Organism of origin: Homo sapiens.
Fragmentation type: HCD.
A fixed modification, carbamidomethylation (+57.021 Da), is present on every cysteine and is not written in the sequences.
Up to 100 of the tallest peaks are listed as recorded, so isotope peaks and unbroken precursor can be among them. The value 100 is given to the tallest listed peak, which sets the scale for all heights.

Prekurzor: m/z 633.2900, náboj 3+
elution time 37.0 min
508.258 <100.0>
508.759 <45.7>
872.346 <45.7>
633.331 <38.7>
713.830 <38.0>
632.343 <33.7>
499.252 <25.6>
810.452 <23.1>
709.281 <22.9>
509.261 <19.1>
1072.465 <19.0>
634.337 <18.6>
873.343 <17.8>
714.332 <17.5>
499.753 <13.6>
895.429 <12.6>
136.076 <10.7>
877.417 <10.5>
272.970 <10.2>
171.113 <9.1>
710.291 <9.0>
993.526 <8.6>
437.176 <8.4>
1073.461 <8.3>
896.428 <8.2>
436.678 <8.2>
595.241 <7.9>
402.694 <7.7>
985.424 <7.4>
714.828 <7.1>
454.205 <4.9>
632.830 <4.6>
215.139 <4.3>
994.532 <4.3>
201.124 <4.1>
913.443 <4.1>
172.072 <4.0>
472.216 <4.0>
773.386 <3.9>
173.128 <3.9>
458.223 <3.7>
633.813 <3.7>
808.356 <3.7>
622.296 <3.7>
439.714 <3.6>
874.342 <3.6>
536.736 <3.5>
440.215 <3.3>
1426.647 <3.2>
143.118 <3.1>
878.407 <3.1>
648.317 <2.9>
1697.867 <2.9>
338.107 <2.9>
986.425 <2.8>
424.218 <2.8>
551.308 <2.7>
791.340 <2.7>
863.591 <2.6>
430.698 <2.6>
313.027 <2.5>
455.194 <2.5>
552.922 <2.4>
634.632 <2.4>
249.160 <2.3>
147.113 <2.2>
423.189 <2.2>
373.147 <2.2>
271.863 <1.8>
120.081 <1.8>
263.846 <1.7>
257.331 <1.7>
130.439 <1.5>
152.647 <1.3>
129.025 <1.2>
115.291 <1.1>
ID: GNGGSVPASVSIYNGDM[Oxidation]EK (confidence 99%)
PTMs: oxidation on M17
Chemical formula: C78H124N22O31S
Precursor mass error: -2.2 ppm
From protein: BCL2/adenovirus E1B 19 kDa protein-interacting protein 3 (BNIP3, Q12983)
Taxon: Homo sapiens
Peak labels:
mz,ion
136.076,Y immonium
147.113,y1
172.072,b2
173.128,int(SI-28)
201.124,int(SI)
373.147,b5
423.189,y3
436.678,y7^2+
437.176,y7^2+ 13C
454.205,b6-18
455.194,b6-17
472.216,b6
536.736,y9^2+
595.241,y5
622.296,b8-18
709.281,y6
710.291,y6 13C
713.830,y13^2+
714.332,y13^2+ 13C
714.828,y13^2+ 13C2
872.346,y7
873.343,y7 13C
874.342,y7 13C2
895.429,b11-18
896.428,b11-18 13C
913.443,b11
985.424,y8
986.425,y8 13C
1072.465,y9
1073.461,y9 13C
1426.647,y13